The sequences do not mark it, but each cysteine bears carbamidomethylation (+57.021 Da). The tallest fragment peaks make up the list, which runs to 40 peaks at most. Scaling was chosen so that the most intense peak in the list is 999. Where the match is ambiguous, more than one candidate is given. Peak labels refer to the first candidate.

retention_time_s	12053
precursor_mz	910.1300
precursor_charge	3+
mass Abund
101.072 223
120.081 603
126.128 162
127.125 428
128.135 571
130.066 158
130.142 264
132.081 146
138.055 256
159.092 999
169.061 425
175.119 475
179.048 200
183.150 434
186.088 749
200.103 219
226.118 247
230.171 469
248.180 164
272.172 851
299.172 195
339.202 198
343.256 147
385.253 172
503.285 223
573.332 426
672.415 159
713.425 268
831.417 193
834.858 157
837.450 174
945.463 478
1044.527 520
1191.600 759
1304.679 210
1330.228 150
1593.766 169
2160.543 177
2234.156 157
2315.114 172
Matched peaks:
101.072,imm. Q
120.081,imm. F
159.092,imm. W
169.061,b_2-NH3
175.119,y_1
186.088,b_2
200.103,internal QA
272.172,y_2
299.172,b_3
339.202,internal PIQ
385.253,y_3
573.332,y_5
831.417,y_7
945.463,y_8
1044.527,y_9
1191.600,y_10
1304.679,y_11
Best candidate: GQLQEGSPIQAWQLFVNEESTIPR at M+1, 0.85
Molecular formula: C121H187N33O39; Source protein: Polymeric immunoglobulin receptor (PIGR, P01833); Position in protein: 331-354; Protein's organism: Homo sapiens; Precursor neutral mass: 2727.368 Da (M+1 peak)

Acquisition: Origin (species): Homo sapiens. Sample conditions: material: induced sputum supernatant. Fragmentation mode: HCD.